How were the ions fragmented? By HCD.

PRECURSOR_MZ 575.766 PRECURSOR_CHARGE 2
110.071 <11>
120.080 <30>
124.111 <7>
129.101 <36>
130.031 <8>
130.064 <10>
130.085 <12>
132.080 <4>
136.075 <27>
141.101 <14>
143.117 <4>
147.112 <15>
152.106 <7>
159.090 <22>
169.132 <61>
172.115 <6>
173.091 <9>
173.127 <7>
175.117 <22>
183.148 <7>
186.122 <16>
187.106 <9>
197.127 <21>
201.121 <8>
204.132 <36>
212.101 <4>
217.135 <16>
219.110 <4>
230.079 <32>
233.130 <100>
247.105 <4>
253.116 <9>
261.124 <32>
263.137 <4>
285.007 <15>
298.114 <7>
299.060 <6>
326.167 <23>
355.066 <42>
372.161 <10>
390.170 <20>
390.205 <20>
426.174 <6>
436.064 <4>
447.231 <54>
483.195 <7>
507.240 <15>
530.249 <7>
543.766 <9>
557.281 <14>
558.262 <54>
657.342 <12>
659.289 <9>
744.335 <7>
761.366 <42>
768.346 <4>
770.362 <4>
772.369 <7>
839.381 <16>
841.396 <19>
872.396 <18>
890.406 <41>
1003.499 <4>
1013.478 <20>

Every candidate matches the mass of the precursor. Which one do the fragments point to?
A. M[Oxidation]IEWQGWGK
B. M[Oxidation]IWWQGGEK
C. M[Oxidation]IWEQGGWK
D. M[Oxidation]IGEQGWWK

Selected: A, M[Oxidation]IEWQGWGK.

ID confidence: very high
Labelled peaks:
| m/z | ion |
|---|---|
| 129.10 | y1-H2O |
| 130.09 | y1-NH3 |
| 147.11 | y1 |
| 159.09 | W immonium |
| 186.12 | y2-H2O |
| 187.11 | y2-NH3 |
| 197.13 | b2-CH4SO |
| 204.13 | y2 |
| 233.13 | a2 |
| 261.12 | b2 |
| 326.17 | b3-CH4SO |
| 372.16 | int. WQG |
| 390.17 | b3 |
| 447.23 | y4 |
| 543.77 | parent-CH4SO++ |
| 558.26 | y5-NH3 |
| 744.34 | y6-NH3 |
| 761.37 | y6 |
| 872.40 | y7-H2O |
| 890.41 | y7 |
| 1003.50 | y8 |